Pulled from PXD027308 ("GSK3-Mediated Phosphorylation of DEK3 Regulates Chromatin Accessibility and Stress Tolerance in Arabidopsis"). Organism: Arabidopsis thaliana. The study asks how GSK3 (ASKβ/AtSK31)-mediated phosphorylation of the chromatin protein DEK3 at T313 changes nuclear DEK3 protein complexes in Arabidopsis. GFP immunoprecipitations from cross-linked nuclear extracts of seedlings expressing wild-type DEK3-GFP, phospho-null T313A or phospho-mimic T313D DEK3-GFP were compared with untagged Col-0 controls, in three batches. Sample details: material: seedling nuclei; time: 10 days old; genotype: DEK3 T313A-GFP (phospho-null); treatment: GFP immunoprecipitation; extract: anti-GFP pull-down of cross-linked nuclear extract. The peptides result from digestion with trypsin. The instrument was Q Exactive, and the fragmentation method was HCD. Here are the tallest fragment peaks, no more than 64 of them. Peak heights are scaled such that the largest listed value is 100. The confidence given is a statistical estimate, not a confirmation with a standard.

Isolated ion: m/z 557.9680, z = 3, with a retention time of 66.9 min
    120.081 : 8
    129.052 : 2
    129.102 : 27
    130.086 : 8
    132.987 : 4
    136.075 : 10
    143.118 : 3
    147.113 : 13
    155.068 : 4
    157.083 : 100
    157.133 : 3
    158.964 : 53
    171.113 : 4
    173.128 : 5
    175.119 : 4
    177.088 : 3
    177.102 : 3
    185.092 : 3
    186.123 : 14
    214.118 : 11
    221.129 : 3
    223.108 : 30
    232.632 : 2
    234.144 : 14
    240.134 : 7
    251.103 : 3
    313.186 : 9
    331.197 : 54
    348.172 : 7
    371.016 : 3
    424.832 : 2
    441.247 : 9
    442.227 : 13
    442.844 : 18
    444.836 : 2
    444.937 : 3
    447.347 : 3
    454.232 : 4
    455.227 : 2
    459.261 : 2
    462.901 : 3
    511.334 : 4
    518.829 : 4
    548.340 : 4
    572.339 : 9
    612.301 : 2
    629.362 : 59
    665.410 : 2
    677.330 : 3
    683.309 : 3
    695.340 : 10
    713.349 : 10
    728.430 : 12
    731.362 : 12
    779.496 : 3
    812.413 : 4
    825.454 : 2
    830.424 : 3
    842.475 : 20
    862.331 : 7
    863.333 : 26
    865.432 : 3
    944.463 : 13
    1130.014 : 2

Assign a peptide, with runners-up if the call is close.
{"EKVN[+0.9840]GTTVNVGIQPSK": 0.95}

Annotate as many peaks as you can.
147.113: y1, 234.144: y2, 331.197: y3, 459.261: y4, 572.339: y5, 629.362: y6, 728.430: y7, 842.475: y8, 731.362: b7, 830.424: b8, 944.463: b9, 129.102: y1-H2O, 130.086: y1-NH3, 313.186: y3-H2O, 441.247: y4-H2O, 442.227: y4-NH3, 221.129: y4-H2O^2, 825.454: y8-NH3, 240.134: b2-H2O, 454.232: b4-H2O, 612.301: b6-H2O, 713.349: b7-H2O, 812.413: b8-H2O, 143.118: int GI-CO, 171.113: int GI, 185.092: int PS, 186.123: int VN-CO, 214.118: int VN

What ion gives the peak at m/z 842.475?
Ion: y8. m/z: 842.475. Corresponds to the last 8 residues (NVGIQPSK), charge 1+.

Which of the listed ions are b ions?
b7, b8 and b9.

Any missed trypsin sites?
Yes, 1; the enzyme did not cut after K2.